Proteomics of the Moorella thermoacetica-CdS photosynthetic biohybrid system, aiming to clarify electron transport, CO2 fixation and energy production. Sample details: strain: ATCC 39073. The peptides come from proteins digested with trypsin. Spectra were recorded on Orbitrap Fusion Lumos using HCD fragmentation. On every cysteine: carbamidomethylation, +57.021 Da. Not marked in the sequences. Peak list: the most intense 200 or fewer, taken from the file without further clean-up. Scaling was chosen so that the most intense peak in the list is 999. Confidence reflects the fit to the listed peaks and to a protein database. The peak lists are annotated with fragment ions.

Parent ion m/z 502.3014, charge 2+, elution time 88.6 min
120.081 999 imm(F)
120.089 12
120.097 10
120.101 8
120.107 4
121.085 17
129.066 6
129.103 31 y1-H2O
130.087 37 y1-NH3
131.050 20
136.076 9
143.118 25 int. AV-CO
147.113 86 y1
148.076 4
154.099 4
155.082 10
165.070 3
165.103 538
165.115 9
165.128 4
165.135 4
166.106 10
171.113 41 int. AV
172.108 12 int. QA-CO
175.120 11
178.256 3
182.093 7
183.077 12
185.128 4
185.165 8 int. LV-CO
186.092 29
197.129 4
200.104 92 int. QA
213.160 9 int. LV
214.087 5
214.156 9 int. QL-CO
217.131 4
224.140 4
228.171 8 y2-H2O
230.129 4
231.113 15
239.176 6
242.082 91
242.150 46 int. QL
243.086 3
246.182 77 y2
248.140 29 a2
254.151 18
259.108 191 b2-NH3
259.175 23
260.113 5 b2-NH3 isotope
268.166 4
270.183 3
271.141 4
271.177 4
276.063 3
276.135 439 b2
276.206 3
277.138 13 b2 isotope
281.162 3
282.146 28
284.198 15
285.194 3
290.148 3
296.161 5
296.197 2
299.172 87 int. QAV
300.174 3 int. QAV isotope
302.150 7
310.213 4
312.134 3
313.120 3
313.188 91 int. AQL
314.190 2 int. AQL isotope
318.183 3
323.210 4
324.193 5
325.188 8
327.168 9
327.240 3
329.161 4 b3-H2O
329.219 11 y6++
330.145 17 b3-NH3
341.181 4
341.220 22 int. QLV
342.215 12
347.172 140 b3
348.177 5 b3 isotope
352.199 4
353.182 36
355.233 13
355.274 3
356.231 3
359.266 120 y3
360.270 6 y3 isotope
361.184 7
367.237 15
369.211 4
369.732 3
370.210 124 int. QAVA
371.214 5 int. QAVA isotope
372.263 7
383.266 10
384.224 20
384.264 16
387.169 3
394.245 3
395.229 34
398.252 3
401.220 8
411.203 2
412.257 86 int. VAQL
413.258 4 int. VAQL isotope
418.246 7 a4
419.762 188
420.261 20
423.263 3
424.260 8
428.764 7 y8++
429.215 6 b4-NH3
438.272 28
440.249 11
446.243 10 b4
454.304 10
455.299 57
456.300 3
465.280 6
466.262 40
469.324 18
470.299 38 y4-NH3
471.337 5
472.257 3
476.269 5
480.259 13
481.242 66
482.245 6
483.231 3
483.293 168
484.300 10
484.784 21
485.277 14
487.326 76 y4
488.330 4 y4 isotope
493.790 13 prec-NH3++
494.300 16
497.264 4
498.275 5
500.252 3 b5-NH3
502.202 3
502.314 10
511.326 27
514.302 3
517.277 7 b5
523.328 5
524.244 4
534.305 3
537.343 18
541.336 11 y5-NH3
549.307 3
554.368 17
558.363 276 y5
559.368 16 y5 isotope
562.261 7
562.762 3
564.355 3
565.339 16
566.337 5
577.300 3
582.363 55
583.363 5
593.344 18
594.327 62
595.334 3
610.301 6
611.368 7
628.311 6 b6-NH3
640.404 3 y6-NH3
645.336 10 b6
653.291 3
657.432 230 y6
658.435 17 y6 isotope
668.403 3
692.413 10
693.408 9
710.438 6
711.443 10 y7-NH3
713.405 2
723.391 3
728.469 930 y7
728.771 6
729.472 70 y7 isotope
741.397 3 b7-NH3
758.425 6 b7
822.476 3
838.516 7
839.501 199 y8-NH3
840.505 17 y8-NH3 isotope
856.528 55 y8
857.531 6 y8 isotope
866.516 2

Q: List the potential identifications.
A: FQAVAQLVK (firm, 99%)

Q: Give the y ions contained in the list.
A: y1, y2, y3, y4, y5, y6, y7 and y8.